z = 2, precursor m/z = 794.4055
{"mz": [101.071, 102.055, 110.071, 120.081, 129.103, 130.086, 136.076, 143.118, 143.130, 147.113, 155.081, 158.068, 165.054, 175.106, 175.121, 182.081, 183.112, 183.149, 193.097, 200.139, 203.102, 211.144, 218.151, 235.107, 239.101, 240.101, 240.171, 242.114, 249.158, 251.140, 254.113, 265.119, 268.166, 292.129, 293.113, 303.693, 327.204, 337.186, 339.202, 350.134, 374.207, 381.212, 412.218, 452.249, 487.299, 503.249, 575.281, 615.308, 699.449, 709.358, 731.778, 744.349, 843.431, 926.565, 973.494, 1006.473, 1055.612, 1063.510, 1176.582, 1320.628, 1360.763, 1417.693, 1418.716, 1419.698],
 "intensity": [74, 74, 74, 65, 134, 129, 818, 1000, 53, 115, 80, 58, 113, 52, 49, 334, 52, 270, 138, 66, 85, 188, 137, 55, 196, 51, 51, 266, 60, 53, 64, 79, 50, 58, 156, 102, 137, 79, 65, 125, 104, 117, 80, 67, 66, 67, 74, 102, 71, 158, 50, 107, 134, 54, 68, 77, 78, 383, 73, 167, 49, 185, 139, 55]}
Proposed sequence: (+57.02)-LPGSIGYVEYAYAK
ID confidence: 85%
Alternative assignments: something unlisted (15%)
Modifications: carbamidomethylation on the N-terminus
Chemical formula: C75H110N16O22
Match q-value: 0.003
Precursor neutral mass: 1586.796 Da
Residues whose order the peaks leave open: G3-S4
Ions assigned: y1 at 147.113; y2 at 218.151; y3 at 381.212; y4 at 452.249; y5 at 615.308; y6 at 744.349; y7 at 843.431; y8 at 1006.473; y9 at 1063.510; y10 at 1176.582; y12 at 1320.628; y13 at 1417.693; y13²⁺ at 709.358; b2 at 268.166; b4 at 412.218; b9 at 973.494; y1-H2O at 129.103; y1-NH3 at 130.086; y2-H2O at 200.139; a1 at 143.118; a2 at 240.171; internal PG at 155.081; internal YA at 235.107; internal PGS at 242.114; internal EY-CO at 265.119; internal EY at 293.113; internal PGSIGY at 575.281; E immonium at 102.055; Y immonium at 136.076

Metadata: Proteolysis was carried out with trypsin. Spectra from Q Exactive.